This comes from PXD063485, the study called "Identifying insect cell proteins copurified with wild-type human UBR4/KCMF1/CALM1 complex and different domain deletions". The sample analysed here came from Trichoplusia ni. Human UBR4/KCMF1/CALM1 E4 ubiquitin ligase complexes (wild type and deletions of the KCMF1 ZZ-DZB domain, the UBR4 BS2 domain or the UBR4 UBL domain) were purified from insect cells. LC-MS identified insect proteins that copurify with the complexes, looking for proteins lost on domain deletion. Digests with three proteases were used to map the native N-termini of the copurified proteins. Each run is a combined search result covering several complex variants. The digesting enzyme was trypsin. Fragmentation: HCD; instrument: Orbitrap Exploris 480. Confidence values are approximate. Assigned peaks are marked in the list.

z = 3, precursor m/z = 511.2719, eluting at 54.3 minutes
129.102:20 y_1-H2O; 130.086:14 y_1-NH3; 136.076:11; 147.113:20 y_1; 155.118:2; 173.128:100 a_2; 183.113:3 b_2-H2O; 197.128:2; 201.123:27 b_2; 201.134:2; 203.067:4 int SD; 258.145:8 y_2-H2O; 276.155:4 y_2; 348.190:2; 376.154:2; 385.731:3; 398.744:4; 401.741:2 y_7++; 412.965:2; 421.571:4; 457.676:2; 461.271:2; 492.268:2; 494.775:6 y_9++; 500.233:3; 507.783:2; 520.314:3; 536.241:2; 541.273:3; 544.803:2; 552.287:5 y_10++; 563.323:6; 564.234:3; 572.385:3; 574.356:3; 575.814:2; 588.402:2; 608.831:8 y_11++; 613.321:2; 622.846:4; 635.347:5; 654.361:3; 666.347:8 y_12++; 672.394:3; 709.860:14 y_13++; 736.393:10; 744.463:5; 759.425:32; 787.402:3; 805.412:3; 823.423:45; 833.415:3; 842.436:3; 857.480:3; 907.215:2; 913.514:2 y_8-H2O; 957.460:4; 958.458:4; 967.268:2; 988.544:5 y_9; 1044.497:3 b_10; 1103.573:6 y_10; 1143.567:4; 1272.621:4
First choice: LSDLDGETRGLVEK
Estimated probability: 0.99
Modified residues: none
Molecular formula: C64H110N18O25
Precursor mass error: +3.2 ppm
From protein: Nuclear migration protein nudC (LOC113494922, A0A7E5VLS0)
Location: 272-285
Organism: Trichoplusia ni
Order taken from the database: G6-E7, T8-G10, L11-V12